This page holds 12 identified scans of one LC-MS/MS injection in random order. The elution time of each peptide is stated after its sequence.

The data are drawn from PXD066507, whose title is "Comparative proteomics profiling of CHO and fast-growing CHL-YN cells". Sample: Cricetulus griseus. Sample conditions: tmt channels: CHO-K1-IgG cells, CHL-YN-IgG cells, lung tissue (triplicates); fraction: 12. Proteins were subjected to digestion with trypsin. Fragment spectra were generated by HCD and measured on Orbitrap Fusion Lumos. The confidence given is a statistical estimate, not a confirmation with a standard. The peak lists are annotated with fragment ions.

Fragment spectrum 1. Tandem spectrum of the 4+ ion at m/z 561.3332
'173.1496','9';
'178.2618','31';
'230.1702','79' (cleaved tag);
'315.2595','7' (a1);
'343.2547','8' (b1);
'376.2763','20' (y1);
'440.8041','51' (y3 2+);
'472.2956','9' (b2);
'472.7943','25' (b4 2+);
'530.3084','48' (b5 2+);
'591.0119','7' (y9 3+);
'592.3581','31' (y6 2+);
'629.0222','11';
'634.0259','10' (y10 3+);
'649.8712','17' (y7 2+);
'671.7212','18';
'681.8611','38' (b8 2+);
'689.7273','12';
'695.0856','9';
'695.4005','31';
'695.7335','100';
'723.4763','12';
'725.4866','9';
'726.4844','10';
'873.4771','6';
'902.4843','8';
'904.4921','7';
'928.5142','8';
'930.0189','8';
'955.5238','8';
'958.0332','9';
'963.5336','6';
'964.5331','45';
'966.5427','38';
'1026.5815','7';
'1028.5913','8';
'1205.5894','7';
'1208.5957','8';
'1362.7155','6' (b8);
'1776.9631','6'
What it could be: {"[TMT6plex]-LEK[TMT6plex]DDSTDFK[TMT6plex]K[TMT6plex]": "99%"}
Recorded at 45.1 min

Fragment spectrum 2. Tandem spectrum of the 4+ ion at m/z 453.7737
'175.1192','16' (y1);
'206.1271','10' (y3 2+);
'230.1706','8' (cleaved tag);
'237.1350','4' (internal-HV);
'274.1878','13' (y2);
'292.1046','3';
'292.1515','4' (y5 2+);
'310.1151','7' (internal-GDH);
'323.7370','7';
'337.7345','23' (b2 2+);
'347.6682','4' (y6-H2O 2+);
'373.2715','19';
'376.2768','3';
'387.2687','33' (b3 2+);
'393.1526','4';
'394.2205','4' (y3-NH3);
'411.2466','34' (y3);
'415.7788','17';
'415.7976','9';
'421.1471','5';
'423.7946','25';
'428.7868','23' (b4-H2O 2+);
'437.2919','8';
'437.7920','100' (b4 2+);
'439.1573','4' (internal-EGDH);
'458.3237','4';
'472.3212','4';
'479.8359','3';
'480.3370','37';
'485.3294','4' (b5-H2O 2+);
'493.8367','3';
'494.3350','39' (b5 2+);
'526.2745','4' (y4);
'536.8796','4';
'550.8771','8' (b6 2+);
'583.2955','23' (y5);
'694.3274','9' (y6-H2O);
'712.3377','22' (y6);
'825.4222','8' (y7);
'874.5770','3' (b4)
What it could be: {"[TMT6plex]-SK[TMT6plex]VTLLEGDHVR": "99%"}
Recorded at 43.7 min

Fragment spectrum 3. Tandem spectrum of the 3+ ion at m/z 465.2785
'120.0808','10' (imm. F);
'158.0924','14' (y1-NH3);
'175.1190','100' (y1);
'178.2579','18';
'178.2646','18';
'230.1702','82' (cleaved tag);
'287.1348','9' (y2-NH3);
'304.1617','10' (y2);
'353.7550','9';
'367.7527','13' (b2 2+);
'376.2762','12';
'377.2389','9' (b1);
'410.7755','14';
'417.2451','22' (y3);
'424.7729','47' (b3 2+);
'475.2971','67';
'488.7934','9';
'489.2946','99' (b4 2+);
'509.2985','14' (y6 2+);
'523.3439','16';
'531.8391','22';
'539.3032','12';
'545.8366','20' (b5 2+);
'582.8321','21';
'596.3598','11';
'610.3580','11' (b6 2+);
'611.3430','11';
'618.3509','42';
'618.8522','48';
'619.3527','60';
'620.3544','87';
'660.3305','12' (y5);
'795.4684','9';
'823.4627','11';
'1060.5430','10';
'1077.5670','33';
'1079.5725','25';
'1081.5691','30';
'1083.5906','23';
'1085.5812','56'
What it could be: {"[TMT6plex]-FK[TMT6plex]NELER": "99%"}
Recorded at 42.6 min

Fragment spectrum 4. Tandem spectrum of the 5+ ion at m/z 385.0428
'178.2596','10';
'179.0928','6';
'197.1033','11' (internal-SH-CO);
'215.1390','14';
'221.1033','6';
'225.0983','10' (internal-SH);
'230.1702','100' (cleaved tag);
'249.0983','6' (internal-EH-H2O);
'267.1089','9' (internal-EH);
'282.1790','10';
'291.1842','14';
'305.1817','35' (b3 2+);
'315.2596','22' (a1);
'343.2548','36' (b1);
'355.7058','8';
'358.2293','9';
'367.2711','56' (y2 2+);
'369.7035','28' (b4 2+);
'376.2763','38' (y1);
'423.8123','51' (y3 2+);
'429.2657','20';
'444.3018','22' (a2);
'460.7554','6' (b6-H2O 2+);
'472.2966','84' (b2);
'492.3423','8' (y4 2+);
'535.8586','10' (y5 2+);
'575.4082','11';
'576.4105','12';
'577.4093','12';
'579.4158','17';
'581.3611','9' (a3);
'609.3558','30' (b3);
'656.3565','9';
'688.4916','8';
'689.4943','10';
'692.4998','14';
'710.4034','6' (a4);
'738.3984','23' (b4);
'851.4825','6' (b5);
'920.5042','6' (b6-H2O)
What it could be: {"[TMT6plex]-LEHEISHLK[TMT6plex]K[TMT6plex]": "99%"}
Recorded at 44.0 min

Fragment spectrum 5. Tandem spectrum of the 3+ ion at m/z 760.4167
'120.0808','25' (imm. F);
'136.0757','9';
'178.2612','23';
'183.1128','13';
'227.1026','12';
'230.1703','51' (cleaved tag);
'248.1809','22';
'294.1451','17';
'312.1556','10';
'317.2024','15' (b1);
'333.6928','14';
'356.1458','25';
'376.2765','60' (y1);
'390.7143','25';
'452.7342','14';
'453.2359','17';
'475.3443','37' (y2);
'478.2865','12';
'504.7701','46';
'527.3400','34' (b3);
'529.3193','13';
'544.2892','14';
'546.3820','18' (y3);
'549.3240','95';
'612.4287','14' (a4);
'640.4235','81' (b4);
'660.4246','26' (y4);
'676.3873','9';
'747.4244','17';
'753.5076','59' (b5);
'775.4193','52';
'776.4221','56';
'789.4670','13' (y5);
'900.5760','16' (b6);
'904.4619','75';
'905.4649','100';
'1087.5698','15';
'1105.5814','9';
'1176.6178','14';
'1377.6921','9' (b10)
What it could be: {"[TMT6plex]-SPLIIFSDC[Carbamidomethyl]DLENAVK[TMT6plex]": "99%"}
Recorded at 73.7 min

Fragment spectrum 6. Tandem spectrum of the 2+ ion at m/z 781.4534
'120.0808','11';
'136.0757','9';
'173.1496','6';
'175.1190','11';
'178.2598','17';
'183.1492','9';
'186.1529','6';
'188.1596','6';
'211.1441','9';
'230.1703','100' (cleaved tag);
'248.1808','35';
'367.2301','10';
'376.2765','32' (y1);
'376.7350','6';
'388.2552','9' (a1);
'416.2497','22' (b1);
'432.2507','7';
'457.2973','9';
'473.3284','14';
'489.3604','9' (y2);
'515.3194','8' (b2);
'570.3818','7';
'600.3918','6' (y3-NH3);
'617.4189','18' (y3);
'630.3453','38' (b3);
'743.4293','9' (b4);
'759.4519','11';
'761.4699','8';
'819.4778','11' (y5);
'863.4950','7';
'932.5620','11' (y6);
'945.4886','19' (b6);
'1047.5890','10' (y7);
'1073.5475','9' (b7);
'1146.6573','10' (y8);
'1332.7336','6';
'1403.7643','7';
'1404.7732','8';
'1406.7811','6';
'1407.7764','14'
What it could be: {"[TMT6plex]-WVDISDQLK[TMT6plex]": "99%"}
Recorded at 64.9 min

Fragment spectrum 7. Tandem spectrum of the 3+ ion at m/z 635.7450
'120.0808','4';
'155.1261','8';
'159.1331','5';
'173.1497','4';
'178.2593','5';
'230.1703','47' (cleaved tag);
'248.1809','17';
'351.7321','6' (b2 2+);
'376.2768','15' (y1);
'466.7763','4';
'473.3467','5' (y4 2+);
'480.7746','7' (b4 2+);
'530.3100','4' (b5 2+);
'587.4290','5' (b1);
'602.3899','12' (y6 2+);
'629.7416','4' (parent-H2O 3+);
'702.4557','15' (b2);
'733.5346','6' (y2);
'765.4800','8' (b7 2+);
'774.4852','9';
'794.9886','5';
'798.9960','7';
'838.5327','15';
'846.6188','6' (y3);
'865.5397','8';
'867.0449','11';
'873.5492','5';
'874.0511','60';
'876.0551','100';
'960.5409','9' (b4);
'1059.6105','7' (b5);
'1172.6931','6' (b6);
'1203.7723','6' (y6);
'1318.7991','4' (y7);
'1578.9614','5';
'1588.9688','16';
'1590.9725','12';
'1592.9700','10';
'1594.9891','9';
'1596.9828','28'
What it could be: {"[TMT6plex]-K[TMT6plex]DEEVLK[TMT6plex]K[TMT6plex]": "99%"}
Recorded at 39.6 min

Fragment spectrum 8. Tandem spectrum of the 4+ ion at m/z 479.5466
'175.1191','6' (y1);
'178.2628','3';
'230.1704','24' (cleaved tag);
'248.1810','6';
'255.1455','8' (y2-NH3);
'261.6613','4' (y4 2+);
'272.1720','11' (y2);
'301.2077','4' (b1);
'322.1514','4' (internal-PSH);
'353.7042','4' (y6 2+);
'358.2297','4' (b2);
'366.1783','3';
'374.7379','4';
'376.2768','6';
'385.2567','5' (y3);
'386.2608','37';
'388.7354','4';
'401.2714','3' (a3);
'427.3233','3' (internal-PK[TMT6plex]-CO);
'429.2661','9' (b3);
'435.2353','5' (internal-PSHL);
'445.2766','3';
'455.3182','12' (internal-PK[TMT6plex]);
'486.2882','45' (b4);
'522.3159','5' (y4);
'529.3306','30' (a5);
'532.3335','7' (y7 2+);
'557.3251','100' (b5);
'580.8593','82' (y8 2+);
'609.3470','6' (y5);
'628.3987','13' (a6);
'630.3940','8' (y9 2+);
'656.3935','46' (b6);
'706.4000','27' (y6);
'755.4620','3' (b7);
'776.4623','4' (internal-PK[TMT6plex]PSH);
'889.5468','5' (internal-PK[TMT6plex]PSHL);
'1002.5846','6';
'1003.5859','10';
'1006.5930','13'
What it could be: {"[TMT6plex]-AGAGAVVPK[TMT6plex]PSHLPR": "99%"}
Recorded at 38.9 min

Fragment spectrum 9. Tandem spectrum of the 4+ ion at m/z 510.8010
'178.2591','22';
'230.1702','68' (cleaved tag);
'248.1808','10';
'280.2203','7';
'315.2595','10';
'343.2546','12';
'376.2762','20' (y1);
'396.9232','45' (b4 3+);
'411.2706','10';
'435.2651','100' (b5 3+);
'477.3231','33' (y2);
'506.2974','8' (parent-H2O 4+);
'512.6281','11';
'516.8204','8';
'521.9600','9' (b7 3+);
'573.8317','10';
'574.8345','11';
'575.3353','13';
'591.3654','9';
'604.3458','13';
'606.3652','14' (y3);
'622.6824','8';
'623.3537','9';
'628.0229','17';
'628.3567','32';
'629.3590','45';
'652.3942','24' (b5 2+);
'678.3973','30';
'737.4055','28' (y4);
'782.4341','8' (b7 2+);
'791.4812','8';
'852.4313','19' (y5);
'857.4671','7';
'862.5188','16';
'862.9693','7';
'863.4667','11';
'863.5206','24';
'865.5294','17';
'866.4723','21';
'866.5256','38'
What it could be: {"[TMT6plex]-K[TMT6plex]K[TMT6plex]EDDMETK[TMT6plex]": "99%"}
Recorded at 31.9 min

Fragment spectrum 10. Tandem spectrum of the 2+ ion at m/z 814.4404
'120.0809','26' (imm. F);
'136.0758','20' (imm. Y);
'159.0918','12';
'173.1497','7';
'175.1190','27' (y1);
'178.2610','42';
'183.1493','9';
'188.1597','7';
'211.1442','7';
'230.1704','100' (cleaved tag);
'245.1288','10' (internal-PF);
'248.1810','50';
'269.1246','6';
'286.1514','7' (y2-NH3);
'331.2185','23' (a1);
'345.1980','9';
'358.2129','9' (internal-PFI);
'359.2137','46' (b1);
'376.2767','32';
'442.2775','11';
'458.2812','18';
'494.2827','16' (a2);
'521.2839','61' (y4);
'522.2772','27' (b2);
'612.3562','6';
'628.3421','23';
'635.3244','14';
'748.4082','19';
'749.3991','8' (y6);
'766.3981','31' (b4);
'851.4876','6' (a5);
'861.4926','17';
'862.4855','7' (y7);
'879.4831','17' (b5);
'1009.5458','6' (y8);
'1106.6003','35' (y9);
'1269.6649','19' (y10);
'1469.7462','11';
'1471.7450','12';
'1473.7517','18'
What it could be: {"[TMT6plex]-EYPFILDAFQR": "99%"}
Recorded at 74.4 min

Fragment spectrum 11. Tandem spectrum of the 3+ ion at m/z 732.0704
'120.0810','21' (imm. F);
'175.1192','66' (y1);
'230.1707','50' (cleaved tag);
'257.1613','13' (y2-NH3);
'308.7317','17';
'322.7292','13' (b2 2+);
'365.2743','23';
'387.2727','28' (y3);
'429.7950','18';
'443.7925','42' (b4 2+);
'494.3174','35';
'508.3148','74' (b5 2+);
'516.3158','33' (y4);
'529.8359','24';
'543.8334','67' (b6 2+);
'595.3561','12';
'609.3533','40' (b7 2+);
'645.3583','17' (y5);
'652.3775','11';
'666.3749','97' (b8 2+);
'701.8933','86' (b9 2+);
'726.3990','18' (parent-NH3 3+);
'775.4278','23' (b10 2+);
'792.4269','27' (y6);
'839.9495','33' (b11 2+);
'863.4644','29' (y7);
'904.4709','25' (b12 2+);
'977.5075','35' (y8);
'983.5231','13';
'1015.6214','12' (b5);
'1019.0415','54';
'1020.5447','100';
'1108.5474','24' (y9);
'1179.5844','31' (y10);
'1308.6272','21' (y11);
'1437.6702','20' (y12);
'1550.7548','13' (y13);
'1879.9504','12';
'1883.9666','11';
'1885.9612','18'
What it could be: {"[TMT6plex]-GK[TMT6plex]IEEAMNAFEELVR": "99%"}
Recorded at 79.0 min

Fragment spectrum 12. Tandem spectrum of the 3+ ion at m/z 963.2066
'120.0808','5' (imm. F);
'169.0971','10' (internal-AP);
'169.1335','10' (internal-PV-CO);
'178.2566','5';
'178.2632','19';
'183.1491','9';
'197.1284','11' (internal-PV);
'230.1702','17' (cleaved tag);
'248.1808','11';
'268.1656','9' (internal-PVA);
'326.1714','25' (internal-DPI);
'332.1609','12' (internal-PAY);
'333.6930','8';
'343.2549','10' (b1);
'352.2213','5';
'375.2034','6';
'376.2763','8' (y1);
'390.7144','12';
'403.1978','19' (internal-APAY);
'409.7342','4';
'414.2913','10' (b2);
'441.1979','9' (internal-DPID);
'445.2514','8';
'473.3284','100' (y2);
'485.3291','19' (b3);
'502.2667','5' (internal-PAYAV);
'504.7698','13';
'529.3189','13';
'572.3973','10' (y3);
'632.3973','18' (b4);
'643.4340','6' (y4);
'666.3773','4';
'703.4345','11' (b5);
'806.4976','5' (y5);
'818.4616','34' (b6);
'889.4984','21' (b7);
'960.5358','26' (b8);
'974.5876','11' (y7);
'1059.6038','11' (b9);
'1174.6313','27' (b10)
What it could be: {"[TMT6plex]-IAAFADAAVDPIDFPVAPAYAVPK[TMT6plex]": "99%"}
Recorded at 78.3 min